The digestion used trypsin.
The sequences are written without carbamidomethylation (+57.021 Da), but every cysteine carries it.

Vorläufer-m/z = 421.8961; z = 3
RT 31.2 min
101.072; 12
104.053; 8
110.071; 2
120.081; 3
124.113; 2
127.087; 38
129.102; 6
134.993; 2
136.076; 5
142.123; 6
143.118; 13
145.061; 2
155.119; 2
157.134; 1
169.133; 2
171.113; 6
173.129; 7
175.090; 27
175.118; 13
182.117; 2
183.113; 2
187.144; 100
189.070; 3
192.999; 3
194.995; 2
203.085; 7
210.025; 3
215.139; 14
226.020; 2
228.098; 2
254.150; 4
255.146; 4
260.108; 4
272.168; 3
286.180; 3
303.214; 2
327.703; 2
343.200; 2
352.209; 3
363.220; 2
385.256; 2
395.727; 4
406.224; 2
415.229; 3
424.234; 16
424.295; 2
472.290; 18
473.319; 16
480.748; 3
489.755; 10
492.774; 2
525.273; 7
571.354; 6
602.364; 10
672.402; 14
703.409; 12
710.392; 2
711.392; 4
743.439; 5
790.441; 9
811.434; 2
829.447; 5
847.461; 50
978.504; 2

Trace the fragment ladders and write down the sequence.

With m/z 421.8961 and charge 3+, the precursor has a neutral mass of 1262.666 Da.

y series (read from the C-terminus; start 19.018, water plus a proton):
y1 175.118: +156.100 = R
y2 303.214: +128.096 = K
y4 473.319: +170.105 = a gap that may be A + V, or G + L/I (this step gives no order)
y5 602.364: +129.045 = E
y6 703.409: +101.045 = T
y7 790.441: +87.032 = S
y8 847.461: +57.020 = G
y9 978.504: +131.043 = M
Step from the last y ion to MH+: 285.17 = a gap that this step does not resolve

b ions, from the N-terminus, starting at a proton (1.007):
b2 215.139: +214.132 = a gap that may be L/I + T (this step gives no order)
b3 286.180: +71.041 = A

That gives [gap 214.132]AMGSTE[gap 170.105]KR; these steps do not settle the rest.

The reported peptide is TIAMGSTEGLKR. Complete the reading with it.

- TI: calculated 214.132, observed 214.132
- GL: calculated 170.106, observed 170.105
The peptide's calculated mass is 1262.665 Da.

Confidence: 0.99
Annotation:
imm M	104.053
GL-CO internal	143.118
GS internal	145.061
GL internal	171.113
AM-CO internal	175.090
y(1)	175.118
a(2)	187.144
MG internal	189.070
AM internal	203.085
b(2)	215.139
AMG internal	260.108
b(3)	286.180
y(2)	303.214
y(6)-H2O(2+)	343.200
y(6)(2+)	352.209
y(7)(2+)	395.727
y(8)-H2O(2+)	415.229
y(8)(2+)	424.234
y(4)	473.319
y(9)-H2O(2+)	480.748
y(9)(2+)	489.755
y(10)(2+)	525.273
y(5)	602.364
y(6)	703.409
y(7)	790.441
y(8)-H2O	829.447
y(8)	847.461
y(9)	978.504